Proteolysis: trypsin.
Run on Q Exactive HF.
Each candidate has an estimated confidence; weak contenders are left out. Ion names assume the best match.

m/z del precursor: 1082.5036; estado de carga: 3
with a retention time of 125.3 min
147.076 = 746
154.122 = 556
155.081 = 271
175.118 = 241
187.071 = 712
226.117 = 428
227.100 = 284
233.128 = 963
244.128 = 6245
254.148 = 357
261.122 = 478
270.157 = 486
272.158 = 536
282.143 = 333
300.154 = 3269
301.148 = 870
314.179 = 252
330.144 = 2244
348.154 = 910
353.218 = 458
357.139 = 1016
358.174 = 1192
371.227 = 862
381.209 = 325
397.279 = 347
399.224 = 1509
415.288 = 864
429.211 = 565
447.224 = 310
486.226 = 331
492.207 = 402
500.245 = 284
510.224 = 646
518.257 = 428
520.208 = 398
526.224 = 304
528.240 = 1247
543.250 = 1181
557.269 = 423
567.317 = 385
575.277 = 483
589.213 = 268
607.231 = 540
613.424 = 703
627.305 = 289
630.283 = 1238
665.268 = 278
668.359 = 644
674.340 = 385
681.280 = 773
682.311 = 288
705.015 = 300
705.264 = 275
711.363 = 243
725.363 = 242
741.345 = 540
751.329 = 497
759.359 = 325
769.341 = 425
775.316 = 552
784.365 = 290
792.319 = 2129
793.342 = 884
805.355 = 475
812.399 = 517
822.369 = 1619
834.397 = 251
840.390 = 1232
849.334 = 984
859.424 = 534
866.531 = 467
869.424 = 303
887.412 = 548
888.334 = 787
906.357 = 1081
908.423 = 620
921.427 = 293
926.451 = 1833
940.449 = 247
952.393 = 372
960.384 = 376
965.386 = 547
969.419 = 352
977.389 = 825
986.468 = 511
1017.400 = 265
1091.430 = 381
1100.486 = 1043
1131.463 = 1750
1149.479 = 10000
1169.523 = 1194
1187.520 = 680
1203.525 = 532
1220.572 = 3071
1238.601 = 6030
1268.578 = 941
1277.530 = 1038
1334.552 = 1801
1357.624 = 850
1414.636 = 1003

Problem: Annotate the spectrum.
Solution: 147.076 is y1 | 155.081 is internal PG | 187.071 is b2 | 226.117 is y2-H2O | 227.100 is y2-NH3 | 233.128 is internal PY-CO | 244.128 is y2 | 261.122 is internal PY | 272.158 is a3 | 282.143 is b3-H2O | 300.154 is b3 | 301.148 is y3 | 330.144 is internal PYS-H2O | 348.154 is internal PYS | 357.139 is internal PSGD | 358.174 is y4 | 371.227 is a4 | 381.209 is b4-H2O | 399.224 is b4 | 447.224 is internal PYSV | 486.226 is y5 | 518.257 is internal PYSVA | 526.224 is y6-NH3 | 528.240 is internal PATGSN | 543.250 is y6 | 567.317 is b6 | 575.277 is internal PYSVAG | 607.231 is internal PSGDYS | 630.283 is y7 | 668.359 is b7 | 793.342 is y8 | 812.399 is b9 | 926.451 is b10 | 965.386 is y10 | 1131.463 is y12-H2O | 1149.479 is y12 | 1220.572 is b14-H2O | 1238.601 is b14 | 1277.530 is y14 | 1334.552 is y15

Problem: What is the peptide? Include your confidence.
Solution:
  EGIVPATGSNPGSAPYSVAGVGGAPSGDYSGQGGPQ 99%

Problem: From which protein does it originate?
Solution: RRM domain-containing protein (CHLRE_08g364700v5, A0A2K3DGR7), residues 318 to 353.

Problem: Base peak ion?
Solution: The signal at m/z 1149.479 is annotated y12: the last 12 residues (PSGDYSGQGGPQ), charge 1+.

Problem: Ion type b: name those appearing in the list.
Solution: b2, b3, b4, b6, b7, b9, b10 and b14.

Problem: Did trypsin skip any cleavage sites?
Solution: No site was missed.